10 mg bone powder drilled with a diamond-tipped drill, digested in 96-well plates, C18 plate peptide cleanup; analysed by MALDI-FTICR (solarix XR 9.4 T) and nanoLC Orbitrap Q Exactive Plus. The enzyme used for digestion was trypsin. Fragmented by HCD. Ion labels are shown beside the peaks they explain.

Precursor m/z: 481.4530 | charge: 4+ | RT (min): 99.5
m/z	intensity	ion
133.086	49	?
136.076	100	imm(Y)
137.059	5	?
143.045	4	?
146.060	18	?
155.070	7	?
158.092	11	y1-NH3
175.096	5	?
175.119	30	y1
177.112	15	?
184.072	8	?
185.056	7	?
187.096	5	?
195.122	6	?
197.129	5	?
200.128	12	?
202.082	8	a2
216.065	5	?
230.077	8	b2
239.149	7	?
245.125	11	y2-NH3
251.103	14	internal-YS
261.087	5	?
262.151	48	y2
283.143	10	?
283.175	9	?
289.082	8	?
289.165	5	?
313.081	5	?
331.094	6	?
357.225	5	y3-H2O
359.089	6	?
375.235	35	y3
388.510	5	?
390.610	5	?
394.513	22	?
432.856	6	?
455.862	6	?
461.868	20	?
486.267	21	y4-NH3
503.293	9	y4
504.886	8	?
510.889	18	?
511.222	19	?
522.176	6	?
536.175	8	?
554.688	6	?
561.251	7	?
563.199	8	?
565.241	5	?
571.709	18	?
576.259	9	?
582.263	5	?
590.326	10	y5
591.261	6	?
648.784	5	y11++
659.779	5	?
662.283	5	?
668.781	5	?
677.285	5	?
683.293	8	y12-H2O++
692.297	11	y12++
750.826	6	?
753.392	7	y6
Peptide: NDYFSDFSGVYSQISR with a calcium ion in place of two protons (+37.947 Da) (unlocalised)
Reliability: fairly confident
Other candidates: none